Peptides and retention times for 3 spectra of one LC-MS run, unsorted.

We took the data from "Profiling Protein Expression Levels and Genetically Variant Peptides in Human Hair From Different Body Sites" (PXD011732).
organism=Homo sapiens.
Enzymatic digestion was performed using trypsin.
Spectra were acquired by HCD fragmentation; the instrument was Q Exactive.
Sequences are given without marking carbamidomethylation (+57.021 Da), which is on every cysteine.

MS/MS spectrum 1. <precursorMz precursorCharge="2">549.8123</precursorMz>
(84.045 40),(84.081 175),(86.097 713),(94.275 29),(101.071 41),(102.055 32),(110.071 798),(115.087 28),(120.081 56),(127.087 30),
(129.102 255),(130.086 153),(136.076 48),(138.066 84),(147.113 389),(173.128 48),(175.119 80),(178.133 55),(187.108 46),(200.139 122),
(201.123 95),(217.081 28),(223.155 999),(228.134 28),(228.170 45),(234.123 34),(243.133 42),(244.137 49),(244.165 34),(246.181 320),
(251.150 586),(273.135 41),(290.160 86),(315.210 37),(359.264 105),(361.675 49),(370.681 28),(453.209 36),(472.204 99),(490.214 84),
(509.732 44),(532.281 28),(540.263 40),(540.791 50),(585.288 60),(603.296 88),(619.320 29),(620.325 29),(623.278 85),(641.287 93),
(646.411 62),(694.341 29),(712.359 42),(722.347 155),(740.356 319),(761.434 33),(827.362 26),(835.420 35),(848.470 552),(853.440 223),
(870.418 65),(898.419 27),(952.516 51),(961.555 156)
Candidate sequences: {"HISDTSVIVK": "99%"}
Fragment assignments: imm K-NH3 at 84.081, imm L/I at 86.097, imm H at 110.071, y1-H2O at 129.102, y1-NH3 at 130.086, y1 at 147.113, int IS-CO at 173.128, int SV at 187.108, int IS at 201.123, int DT at 217.081, a2 at 223.155, y2-H2O at 228.170, y2 at 246.181, b2 at 251.150, y3 at 359.264, b7-H2O^2 at 361.675, b7^2 at 370.681, b4 at 453.209, b6-H2O at 623.278, b6 at 641.287, y6 at 646.411, a7 at 712.359, b7-H2O at 722.347, b7 at 740.356, y7 at 761.434, y8 at 848.470, b8 at 853.440, b9 at 952.516, y9 at 961.555
Recorded at 33.9 min

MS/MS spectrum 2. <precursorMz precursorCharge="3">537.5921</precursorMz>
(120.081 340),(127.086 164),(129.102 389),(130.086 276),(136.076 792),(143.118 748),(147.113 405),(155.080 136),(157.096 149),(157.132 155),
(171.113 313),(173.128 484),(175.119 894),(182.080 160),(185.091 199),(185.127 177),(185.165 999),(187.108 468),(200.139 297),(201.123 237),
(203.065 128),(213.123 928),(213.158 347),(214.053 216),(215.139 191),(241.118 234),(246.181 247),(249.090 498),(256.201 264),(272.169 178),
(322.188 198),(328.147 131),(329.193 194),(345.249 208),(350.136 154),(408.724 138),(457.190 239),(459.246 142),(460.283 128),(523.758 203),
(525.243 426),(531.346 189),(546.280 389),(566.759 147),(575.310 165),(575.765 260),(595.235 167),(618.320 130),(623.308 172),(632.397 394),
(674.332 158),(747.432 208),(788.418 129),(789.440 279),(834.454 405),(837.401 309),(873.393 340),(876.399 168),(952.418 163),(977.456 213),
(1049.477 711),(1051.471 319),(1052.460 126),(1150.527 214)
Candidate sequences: {"VLTM[Oxidation]TPDYQSHFR": "99%"}
Fragment assignments: imm F at 120.081, imm Y at 136.076, y1 at 175.119, a2 at 185.165, b2 at 213.158, y2 at 322.188, int TM[Oxidation]T at 350.136, y3 at 459.246, y8^2 at 525.243, y4 at 546.280, y9-H2O^2 at 566.759, y9^2 at 575.765, y5 at 674.332, y6 at 837.401, y7 at 952.418, y8 at 1049.477, y9 at 1150.527
Recorded at 48.0 min

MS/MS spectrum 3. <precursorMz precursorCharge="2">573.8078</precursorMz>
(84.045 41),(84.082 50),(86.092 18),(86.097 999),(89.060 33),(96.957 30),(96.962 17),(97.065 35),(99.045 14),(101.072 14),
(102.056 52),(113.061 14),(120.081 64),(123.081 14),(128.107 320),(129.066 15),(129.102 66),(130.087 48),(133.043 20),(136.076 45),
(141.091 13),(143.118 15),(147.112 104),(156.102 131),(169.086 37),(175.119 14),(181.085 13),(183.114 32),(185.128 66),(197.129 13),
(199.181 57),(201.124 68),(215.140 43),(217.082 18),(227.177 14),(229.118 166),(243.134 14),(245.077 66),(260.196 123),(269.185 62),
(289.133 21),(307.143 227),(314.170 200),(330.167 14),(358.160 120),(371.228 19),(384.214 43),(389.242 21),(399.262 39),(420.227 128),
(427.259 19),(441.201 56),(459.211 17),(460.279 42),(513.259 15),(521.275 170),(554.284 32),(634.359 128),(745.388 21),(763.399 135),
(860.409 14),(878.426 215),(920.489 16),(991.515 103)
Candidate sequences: {"[Acetyl]-ILDELTLCK": "85%"}
Fragment assignments: imm E-H2O at 84.045, imm K-NH3 at 84.082, imm L/I at 86.097, imm E at 102.056, a1 at 128.107, y1-H2O at 129.102, y1-NH3 at 130.087, imm C(cam) at 133.043, y1 at 147.112, b1 at 156.102, int LT-H2O at 197.129, int LD-CO at 201.124, int LT at 215.140, int DE-CO at 217.082, int LD at 229.118, int EL at 243.134, int DE at 245.077, b2 at 269.185, y2-H2O at 289.133, y2 at 307.143, int LDE at 358.160, b3 at 384.214, y3 at 420.227, int DELT at 459.211, b4 at 513.259, y4 at 521.275, y5 at 634.359, y6-H2O at 745.388, y6 at 763.399, y7-H2O at 860.409, y7 at 878.426, y8 at 991.515
Recorded at 100.1 min